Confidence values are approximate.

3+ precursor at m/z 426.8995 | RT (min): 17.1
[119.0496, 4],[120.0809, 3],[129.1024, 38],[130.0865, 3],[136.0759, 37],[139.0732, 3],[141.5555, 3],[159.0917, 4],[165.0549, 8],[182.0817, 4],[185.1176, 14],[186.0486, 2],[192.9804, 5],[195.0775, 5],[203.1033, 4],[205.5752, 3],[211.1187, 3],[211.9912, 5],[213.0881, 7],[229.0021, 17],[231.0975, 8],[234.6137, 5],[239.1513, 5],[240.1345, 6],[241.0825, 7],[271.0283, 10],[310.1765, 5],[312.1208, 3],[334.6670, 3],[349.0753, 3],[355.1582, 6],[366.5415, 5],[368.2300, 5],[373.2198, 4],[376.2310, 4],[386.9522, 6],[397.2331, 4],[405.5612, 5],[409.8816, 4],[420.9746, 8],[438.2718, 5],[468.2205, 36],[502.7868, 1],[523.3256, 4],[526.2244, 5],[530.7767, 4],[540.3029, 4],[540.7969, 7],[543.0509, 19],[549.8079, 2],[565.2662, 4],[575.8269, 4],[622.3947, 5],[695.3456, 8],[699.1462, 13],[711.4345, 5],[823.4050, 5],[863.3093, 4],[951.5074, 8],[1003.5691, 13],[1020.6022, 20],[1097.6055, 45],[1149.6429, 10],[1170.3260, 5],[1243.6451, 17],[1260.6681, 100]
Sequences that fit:
- EEARLNQKKY | 99%
Modifications: none
Precursor error: +3.0 ppm
Explained intensity: 37%
Source protein: Methionine synthase (MTR, Q99707)
Residues: 692-701
Protein's organism: Homo sapiens
Neutral mass: 1277.677 Da
Fragment assignments:
- 136.0759: immonium Y
- 182.0817: y1
- 231.0975: a2
- 234.6137: b4-H2O(2+)
- 241.0825: b2-H2O
- 310.1765: y2
- 312.1208: b3-H2O
- 397.2331: y6(2+)
- 438.2718: y3
- 468.2205: b4-H2O
- 540.3029: b9-H2O(2+)
- 540.7969: b9-NH3(2+)
- 695.3456: b6-H2O
- 823.4050: b7-H2O
- 951.5074: b8-H2O
- 1003.5691: y8-NH3
- 1020.6022: y8
- 1097.6055: b9
- 1149.6429: y9

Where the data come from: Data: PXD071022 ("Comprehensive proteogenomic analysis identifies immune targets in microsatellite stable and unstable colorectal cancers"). Sample source (organism): Homo sapiens. Conditions of this sample: material: primary tumor tissue (colon); clinical group: colorectal signet ring cell carcinoma; extract: HLA class I peptides (W6/32 immunoprecipitation). Digestion protocol: none (no protease). What were the spectra measured on? Orbitrap Ascend.